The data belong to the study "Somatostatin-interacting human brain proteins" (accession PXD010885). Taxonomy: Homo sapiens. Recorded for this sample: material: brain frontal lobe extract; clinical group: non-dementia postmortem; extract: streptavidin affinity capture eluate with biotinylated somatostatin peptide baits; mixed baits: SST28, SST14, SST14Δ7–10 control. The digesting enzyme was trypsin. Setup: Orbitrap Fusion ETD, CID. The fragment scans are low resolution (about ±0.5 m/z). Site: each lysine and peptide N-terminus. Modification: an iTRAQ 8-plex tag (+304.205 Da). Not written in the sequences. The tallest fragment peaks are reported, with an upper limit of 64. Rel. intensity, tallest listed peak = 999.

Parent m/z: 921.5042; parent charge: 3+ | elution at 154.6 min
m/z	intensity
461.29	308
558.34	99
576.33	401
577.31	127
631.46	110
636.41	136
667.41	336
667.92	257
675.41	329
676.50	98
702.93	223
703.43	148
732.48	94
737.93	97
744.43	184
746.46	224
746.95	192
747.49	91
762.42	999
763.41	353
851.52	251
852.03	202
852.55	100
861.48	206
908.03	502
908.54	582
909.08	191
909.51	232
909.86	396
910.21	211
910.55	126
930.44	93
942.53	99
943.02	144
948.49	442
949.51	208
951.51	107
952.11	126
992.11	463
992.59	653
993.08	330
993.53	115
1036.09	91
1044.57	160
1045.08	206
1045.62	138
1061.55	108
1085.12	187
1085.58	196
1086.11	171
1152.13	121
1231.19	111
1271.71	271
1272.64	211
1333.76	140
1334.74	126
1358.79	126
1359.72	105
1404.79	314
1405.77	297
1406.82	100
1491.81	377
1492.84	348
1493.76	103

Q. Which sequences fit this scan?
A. LNVTSTWNLASPLLSVSVDGTQR
ID confidence: secure

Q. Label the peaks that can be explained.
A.
461.29 → y4
576.33 → y5
577.31 → y5 isotope
631.46 → b3
636.41 → y12^2
667.41 → b9^2
675.41 → y6
676.50 → y6 isotope
732.48 → b4
744.43 → y7-H2O
746.46 → b11^2
762.42 → y7
763.41 → y7 isotope
851.52 → b13^2
861.48 → y8
908.03 → b14^2
942.53 → b15-H2O^2
948.49 → y9
949.51 → y9 isotope
951.51 → b15^2
992.11 → b16-H2O^2
1045.08 → b17^2
1061.55 → y10
1085.12 → b18-H2O^2
1152.13 → b19^2
1271.71 → y12
1272.64 → y12 isotope
1333.76 → b9
1334.74 → b9 isotope
1358.79 → y13
1359.72 → y13 isotope
1404.79 → b10
1405.77 → b10 isotope
1491.81 → b11
1492.84 → b11 isotope

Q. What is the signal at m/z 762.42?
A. The peak at m/z 762.42 is assigned to y7, which represents the last 7 residues (SVDGTQR), charge 1+.

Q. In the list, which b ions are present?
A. b3, b4, b9, b10, b11, b13, b14, b15, b17 and b19.

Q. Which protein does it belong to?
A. Propionyl-CoA carboxylase alpha chain, mitochondrial (PCCA, P05165), residues 590 to 612.

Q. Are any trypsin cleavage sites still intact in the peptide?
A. The peptide contains none.